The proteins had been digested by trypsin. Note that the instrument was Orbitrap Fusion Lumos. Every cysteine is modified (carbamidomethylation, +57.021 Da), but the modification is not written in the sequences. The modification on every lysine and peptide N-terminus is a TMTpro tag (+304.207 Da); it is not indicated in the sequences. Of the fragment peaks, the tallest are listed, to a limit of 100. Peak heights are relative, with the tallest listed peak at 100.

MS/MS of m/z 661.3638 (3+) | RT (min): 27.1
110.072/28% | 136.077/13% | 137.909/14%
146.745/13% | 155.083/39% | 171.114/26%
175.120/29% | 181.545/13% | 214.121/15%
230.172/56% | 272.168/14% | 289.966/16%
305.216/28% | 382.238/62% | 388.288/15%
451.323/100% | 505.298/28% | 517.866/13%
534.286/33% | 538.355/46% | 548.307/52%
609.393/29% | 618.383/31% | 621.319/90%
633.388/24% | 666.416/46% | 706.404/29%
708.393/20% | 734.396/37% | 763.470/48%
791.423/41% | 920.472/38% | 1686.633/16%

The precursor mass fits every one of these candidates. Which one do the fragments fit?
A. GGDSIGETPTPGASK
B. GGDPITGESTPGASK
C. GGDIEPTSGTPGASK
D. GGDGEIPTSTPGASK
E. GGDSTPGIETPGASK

A; GGDSIGETPTPGASK. Compare the matched b and y ions: 11 for A, 7 for B, 7 for C, 7 for D and 8 for E.

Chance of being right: 0.99
Peaks accounted for:
  451.323 y1
  538.355 y2
  609.393 y3
  666.416 y4
  763.470 y5
  382.238 y5++
  534.286 b3
  621.319 b4
  734.396 b5
  791.423 b6
  920.472 b7
  155.083 int PG
  171.114 int IG
  305.216 whole tag